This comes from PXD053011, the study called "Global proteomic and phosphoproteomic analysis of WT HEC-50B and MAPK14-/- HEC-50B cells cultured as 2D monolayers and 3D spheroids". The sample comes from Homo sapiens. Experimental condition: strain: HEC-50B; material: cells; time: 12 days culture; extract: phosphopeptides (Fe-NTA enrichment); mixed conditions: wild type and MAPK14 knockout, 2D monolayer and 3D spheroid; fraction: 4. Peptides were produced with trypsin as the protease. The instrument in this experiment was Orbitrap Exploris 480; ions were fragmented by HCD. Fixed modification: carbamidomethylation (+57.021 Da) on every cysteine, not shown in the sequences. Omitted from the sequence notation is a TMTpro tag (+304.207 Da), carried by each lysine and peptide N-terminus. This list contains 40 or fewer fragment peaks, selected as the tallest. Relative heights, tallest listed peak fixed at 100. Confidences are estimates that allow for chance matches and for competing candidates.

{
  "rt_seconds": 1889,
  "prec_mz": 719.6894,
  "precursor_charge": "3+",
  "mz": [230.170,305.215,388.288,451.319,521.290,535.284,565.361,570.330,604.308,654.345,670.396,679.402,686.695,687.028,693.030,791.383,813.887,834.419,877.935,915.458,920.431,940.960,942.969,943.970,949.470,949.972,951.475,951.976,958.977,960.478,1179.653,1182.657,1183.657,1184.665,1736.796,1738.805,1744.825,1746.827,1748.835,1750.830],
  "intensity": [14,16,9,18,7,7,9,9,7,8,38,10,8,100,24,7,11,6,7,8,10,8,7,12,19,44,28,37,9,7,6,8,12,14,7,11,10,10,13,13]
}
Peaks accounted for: 305.215 cleaved tag, 451.319 y1, 521.290 b2, 570.330 y8++, 687.028 p-H3PO4+++, 791.383 b6-H3PO4, 834.419 y14-H3PO4++, 920.431 b7-H3PO4
Peptide call: SES(ph)GGSEYGTGPGRK
Confidence: toss-up
Lower-ranked matches: SESGGS(ph)EYGTGPGRK - toss-up
Protein: Chromodomain-helicase-DNA-binding protein 3 (CHD3, Q12873); Location: 88-102; Species: Homo sapiens; Precursor neutral mass: 2156.046 Da